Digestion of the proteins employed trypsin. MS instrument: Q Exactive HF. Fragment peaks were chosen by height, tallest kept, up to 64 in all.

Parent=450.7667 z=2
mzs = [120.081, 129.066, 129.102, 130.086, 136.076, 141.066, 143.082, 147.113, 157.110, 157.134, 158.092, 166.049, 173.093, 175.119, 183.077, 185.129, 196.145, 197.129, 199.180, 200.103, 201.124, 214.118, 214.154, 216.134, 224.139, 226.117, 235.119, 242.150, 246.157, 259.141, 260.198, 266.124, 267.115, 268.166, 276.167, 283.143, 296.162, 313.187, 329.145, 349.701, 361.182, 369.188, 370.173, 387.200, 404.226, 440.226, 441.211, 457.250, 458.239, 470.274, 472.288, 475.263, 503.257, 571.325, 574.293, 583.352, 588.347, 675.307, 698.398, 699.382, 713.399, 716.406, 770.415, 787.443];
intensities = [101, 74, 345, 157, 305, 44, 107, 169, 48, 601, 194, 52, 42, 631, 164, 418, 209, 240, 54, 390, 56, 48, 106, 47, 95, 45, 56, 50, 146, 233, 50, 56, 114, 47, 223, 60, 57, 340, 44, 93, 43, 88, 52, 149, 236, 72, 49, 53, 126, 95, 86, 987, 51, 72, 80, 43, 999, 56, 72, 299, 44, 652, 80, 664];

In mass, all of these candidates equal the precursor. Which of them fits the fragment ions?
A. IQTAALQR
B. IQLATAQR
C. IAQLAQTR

C, sequence IAQLAQTR.

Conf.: confident
Annotation:
157.110,y_1-H2O
157.134,a_2
158.092,y_1-NH3
175.119,y_1
185.129,b_2
200.103,internal AQ
214.154,internal QL-CO
242.150,internal QL
259.141,y_2-NH3
276.167,y_2
296.162,b_3-NH3
313.187,b_3
349.701,y_6-H2O^2
387.200,y_3-NH3
404.226,y_3
457.250,y_4-H2O
458.239,y_4-NH3
475.263,y_4
571.325,y_5-NH3
588.347,y_5
698.398,y_6-H2O
699.382,y_6-NH3
716.406,y_6
770.415,y_7-NH3
787.443,y_7
Likely co-fragmented peptide: AAALAAADAR (2+), giving b_2 143.082, b_3 214.118, y_2 246.157, y_3 361.182, y_5 503.257, y_6 574.293